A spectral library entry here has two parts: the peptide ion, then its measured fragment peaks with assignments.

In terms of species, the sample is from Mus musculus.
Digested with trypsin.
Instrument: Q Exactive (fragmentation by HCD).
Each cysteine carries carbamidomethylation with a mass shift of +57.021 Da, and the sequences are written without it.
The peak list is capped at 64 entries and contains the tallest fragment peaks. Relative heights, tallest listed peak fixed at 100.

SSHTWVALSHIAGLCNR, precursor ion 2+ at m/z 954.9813
175.119 10 y1
225.098 5 internal-SH
239.114 18 internal-HT
264.109 9
276.109 13
288.134 5 internal-TW
289.162 5 y2
294.120 16 b3-H2O
312.131 42 b3
367.173 5
368.158 4
369.151 9
385.184 6 a4
395.168 24 b4-H2O
413.178 61 b4
449.193 15 y3
537.264 6
553.253 6
555.231 6
562.277 5 y4
571.263 15 a5
581.249 29 b5-H2O
599.259 29 b5
619.300 23 y5
652.319 4
654.301 4
662.305 4
670.327 8 a6
680.314 15 b6-H2O
690.335 41 y6
698.328 33 b6
749.398 4
751.352 11 b7-H2O
769.363 27 b7
799.418 11 y14++
803.423 21 y7
854.452 4 a8
858.940 9 y15-H2O++
864.438 6 b8-H2O
867.945 14 y15++
868.448 18 y15++ M+1
882.446 19 b8
923.457 4 y8-NH3
937.464 7
940.479 39 y8
945.974 29 precursor-H2O++
946.474 40 precursor-NH3++
951.473 7 b9-H2O
969.481 10 b9
1010.492 5 y9-NH3
1027.510 67 y9
1088.528 6 b10-H2O
1106.541 7 b10
1111.579 6
1140.594 48 y10
1194.597 5 y11-NH3
1211.632 100 y11
1219.622 10 b11
1290.658 7 b12
1310.701 55 y12
1348.663 4
1496.784 42 y13
1597.825 23 y14
1598.830 25 y14 M+1
ID confidence: 99%

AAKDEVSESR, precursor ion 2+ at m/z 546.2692
84.044 9 imm E-H2O
84.081 33 imm K-NH3
86.097 26
87.079 4
88.050 5
92.164 4
92.169 5
99.092 4
100.087 4
101.071 17
102.055 5 imm E
110.072 6
112.087 7 imm R-NH3
115.086 9 a2
116.082 4
128.082 9
129.102 100
130.086 6
143.081 7 b2
147.113 26
158.092 7 y1-NH3
159.076 4
159.099 4
175.119 42 y1
185.164 6
200.139 13
201.122 4
204.134 15
213.159 6
216.098 7
229.131 4
230.113 4
242.150 14
244.129 4
244.165 10
246.156 4
258.108 4
262.151 15 y2
269.122 4
272.173 17
274.188 8
288.204 5
315.166 6 internal-AKD
333.177 15
386.203 5 b4
399.228 4
432.255 5
466.724 5 y8-NH3++
472.253 6
475.230 25 y8++
478.226 7 y4
503.287 6
510.752 6 y9++
528.281 4
529.262 5
530.286 5
537.256 4 precursor-H2O++
577.296 4 y5
588.307 4
694.594 4
706.333 8 y6
803.395 6
821.364 31 y7
949.453 5 y8
ID confidence: 99%